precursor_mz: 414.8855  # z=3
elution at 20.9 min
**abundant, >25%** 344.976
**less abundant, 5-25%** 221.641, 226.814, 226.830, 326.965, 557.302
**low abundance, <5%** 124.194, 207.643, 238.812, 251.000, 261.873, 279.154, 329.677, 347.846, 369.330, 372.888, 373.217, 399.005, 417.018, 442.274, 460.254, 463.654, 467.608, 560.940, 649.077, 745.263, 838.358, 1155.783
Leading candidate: [+304.2071]-HDEPSPTR
Conf.: good, 90%
Elemental formula: C46[13C]7H84N14[15N]2O18; Precursor error: +1.7 ppm; Explained intensity: 12%; Cleavages seen: 4 of 7; Protein: Protein nucleotidyltransferase YdiU (ydiU, Q6MM45); Neutral mass: 1241.635 Da; Order not fixed by the main ion series: E3-P4, P6-R8
Peak identities:
* 373.217 = y3
* 460.254 = y4
* 442.274 = b1
* 221.641 = b1^2+
* 557.302 = b2
* 279.154 = b2^2+

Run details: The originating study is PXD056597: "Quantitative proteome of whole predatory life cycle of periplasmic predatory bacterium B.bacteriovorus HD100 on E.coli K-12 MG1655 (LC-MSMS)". Sample species: Bdellovibrio bacteriovorus HD100. Recorded for this sample: strain: HD100 and K-12 MG1655; material: cell pellet; genotype: wild type; medium: Ca/HEPES buffer. Digestion: trypsin. The mass spectrometer used for acquisition was Orbitrap Fusion Lumos.